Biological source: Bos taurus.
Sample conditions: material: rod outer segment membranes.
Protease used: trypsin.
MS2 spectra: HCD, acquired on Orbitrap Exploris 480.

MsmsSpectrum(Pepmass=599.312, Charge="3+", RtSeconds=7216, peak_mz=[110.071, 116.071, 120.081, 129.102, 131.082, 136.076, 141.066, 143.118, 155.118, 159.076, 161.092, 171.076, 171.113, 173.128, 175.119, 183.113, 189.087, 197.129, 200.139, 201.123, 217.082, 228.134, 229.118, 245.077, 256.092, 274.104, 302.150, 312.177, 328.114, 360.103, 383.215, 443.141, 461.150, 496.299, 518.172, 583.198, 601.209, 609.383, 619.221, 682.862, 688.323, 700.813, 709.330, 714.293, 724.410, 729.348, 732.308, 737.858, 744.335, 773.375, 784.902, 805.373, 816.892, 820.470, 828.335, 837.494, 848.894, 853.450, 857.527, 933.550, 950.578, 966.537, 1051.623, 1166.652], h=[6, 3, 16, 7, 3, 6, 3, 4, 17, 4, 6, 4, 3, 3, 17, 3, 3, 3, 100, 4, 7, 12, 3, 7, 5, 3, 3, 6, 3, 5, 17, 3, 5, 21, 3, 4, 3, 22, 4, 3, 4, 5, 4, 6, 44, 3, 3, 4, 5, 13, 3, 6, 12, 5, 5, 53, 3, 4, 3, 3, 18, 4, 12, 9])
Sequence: [+57.0215]-GLGTDEDTIIDIIAHR
Certainty: 45%
Lower-ranked matches: GLGTD[+57.0215]EDTIIDIIAHR, 15%; GLGTDE[+57.0215]DTIIDIIAHR, 10%
Same sequence; the site is what is uncertain.
Precursor neutral mass: 1794.914 Da
Fragment matches for the leading candidate:
| m/z | ion |
|---|---|
| 175.119 | y1 |
| 312.177 | y2 |
| 383.215 | y3 |
| 496.299 | y4 |
| 609.383 | y5 |
| 724.410 | y6 |
| 837.494 | y7 |
| 950.578 | y8 |
| 1051.623 | y9 |
| 1166.652 | y10 |
| 784.902 | y14(2+) |
| 228.134 | b2 |
| 820.470 | y7-17 |
| 933.550 | y8-17 |
| 828.335 | b8-18 |
| 200.139 | a2 |
| 131.082 | internal-GT-28 |
| 141.066 | internal-GT-18 |
| 143.118 | internal-LG-28 |
| 159.076 | internal-GT |
| 171.113 | internal-LG |
| 189.087 | internal-TD-28 |
| 201.123 | internal-ID-28 |
| 217.082 | internal-TD |
| 229.118 | internal-ID |
| 245.077 | internal-DE |
| 256.092 | internal-GTD-18 |
| 274.104 | internal-GTD |
| 360.103 | internal-DED |
| 461.150 | internal-TDED |
| 110.071 | immonium H |